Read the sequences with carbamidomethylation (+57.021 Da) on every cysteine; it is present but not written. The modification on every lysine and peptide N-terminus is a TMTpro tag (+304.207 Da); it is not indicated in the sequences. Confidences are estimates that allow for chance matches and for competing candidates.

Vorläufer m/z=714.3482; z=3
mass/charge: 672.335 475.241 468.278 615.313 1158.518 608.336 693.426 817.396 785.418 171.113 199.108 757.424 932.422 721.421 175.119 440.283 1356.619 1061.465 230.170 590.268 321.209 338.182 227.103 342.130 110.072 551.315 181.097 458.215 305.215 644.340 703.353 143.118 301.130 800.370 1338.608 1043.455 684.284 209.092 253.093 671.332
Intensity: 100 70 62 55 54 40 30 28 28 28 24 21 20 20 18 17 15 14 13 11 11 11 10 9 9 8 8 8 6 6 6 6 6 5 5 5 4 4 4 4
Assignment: YM[Oxidation]GLPTPEDNLDHYR - 99%
PTMs: oxidation on M2
Monoisotopic mass: 2140.0220 Da
Precursor mass error: +0.4 ppm
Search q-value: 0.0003
Residues the ladder does not order: P5-T6
Annotation: 175.12 = y1, 338.18 = y2, 475.24 = y3, 590.27 = y4, 703.35 = y5, 817.40 = y6, 932.42 = y7, 1061.47 = y8, 1158.52 = y9, 1356.62 = y11, 468.28 = b1, 615.31 = b2, 672.34 = b3, 785.42 = b4, 458.22 = y3-NH3, 800.37 = y6-NH3, 1043.46 = y8-H2O, 1338.61 = y11-H2O, 551.32 = b2-CH4SO, 608.34 = b3-CH4SO, 721.42 = b4-CH4SO, 440.28 = a1, 644.34 = a3, 757.42 = a4, 143.12 = int. GL-CO, 171.11 = int. GL, 181.10 = int. PT-H2O, 199.11 = int. PT, 209.09 = int. PE-H2O, 227.10 = int. PE, 253.09 = int. DH, 301.13 = int. HY, 342.13 = int. PED, 684.28 = int. PEDNLD, 110.07 = immonium H, 305.22 = cleaved tag

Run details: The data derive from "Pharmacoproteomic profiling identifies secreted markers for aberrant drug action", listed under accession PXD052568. This sample is of Homo sapiens origin. The protease used was trypsin.